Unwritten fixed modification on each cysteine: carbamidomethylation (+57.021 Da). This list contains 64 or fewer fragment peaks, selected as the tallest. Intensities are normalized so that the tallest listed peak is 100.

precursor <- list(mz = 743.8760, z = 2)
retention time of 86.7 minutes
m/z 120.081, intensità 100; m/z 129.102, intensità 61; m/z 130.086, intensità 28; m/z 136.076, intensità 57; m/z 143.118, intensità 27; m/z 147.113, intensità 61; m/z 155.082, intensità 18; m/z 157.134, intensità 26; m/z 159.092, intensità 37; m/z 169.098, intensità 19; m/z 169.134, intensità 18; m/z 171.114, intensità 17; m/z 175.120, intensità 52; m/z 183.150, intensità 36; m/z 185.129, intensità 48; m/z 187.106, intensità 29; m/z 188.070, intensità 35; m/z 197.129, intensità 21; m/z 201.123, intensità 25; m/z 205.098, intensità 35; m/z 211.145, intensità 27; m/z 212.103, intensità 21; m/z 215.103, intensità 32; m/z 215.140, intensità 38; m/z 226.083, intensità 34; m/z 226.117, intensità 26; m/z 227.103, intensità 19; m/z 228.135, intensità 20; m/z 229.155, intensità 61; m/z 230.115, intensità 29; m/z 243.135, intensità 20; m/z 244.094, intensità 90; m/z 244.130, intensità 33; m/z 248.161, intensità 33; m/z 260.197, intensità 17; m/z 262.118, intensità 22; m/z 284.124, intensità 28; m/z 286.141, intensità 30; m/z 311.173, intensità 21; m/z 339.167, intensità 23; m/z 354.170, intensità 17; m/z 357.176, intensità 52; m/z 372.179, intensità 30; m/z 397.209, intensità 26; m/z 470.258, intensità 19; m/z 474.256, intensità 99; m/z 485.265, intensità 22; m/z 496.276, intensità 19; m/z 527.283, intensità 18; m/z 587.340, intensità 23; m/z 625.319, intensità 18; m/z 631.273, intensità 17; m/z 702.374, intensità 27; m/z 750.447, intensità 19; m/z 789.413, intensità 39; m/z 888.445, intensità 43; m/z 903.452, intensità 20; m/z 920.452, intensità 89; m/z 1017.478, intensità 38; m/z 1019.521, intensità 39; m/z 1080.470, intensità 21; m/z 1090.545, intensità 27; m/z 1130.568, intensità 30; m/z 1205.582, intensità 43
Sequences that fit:
  ENILEWDLPETK - confident, 99%
Mods: none
Molecular formula: C67H103N15O23
Theoretical neutral mass: 1485.7351 Da
Error: +1.6 ppm
Share of listed intensity explained: 32%
Bonds covered: 9 of 11
Fragment ions: {"129.102": "y1-H2O", "130.086": "y1-NH3", "147.113": "y1", "159.092": "immonium W", "226.083": "b2-H2O", "244.094": "b2", "248.161": "y2", "339.167": "b3-H2O", "357.176": "b3", "470.258": "b4", "474.256": "y4", "587.340": "y5", "702.374": "y6", "888.445": "y7", "1017.478": "y8", "1130.568": "y9"}

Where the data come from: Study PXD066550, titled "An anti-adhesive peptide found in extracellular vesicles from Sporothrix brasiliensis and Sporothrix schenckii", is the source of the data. Derived from Sporothrix sp. Proteins were subjected to digestion with trypsin. Acquired on Orbitrap Exploris 480 with HCD.